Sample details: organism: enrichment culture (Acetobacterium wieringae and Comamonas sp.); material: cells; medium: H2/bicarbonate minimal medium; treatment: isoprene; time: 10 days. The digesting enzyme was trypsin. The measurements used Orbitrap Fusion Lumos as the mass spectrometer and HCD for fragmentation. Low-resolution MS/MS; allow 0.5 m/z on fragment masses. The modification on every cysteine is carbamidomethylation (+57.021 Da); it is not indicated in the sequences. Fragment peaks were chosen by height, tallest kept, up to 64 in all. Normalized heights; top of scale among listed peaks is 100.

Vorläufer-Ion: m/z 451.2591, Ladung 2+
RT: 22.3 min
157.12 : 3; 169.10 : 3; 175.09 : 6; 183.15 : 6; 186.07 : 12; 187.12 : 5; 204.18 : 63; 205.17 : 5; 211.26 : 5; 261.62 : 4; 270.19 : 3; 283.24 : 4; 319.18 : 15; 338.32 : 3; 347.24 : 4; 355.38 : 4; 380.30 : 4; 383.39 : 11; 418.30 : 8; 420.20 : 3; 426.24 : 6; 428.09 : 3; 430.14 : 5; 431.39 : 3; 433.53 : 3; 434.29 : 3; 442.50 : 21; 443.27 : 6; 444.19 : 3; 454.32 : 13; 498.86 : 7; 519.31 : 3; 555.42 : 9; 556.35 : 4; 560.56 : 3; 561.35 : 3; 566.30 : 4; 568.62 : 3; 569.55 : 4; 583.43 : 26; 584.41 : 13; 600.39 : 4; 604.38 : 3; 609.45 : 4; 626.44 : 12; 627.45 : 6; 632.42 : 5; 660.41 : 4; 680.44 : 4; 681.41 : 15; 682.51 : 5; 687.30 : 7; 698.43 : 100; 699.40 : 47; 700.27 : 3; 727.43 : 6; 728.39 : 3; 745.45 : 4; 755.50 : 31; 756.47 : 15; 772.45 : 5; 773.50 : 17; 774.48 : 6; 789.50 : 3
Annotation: {"204.18": "y2", "270.19": "b2", "319.18": "y3", "355.38": "a3", "383.39": "b3", "442.50": "p-H2O++", "454.32": "b4", "519.31": "y5", "555.42": "a5", "566.30": "b5-NH3", "583.43": "b5", "584.41": "b5 isotope", "632.42": "y6", "680.44": "b6-H2O", "681.41": "b6-NH3", "682.51": "b6-NH3 isotope", "698.43": "b6", "699.40": "b6 isotope", "745.45": "y7", "755.50": "b7", "756.47": "b7 isotope"}
Leading candidate: RILAEN[+0.9840]GK
ID confidence: confident
Elemental formula: C38H68N12O13
Calculated monoisotopic mass: 900.5029 Da
Cleavages seen: 7 of 7
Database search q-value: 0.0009